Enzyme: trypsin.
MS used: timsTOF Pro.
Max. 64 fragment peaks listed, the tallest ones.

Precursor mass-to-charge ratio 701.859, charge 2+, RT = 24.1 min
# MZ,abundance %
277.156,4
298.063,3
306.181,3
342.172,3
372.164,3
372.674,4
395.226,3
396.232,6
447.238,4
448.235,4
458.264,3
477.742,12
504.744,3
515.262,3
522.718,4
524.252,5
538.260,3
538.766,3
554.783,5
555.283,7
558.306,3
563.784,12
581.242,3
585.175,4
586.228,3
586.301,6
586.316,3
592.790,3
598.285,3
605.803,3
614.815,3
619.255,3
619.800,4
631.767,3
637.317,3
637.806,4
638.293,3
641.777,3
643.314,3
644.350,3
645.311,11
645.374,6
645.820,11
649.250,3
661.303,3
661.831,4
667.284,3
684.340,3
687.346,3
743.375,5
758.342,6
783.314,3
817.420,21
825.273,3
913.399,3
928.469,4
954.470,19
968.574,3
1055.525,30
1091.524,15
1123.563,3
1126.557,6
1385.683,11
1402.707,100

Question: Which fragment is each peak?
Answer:
* 395.226 = y3 +TFK
* 645.374 = y5 +HI
* 817.420 = y7 +GD
* 954.470 = y8 +H
* 477.742 = y8²⁺
* 1055.525 = y9 +T
* 1126.557 = y10 +A
* 563.784 = y10²⁺
* 645.311 = y11²⁺ +Y
* 277.156 = b2 +LY
* 586.301 = b5 +ATH
* 643.314 = b6 +G
* 758.342 = b7 +D
* 504.744 = b9²⁺ +HI
* 555.283 = b10²⁺ +T
* 743.375 = y6-NH3
* 554.783 = y10-H2O²⁺
* 1091.524 = b10-H2O
* 619.800 = b11-H2O²⁺
* 558.306 = a5
* 1402.707 = prec

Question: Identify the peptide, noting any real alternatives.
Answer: LYATHGDHITFK
How sure: very high
Next best: none close

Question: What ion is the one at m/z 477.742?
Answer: mz=477.742; ion=y8²⁺; description=the last 8 residues (HGDHITFK), charge 2+

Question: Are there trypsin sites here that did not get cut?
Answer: None present.

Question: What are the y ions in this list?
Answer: y3, y5, y7, y8, y9, y10 and y11.

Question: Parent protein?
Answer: Complement factor H1 protein (Q4QZ18, Oncorhynchus mykiss), residues 361 to 372; number of other genes with the same peptide: 2.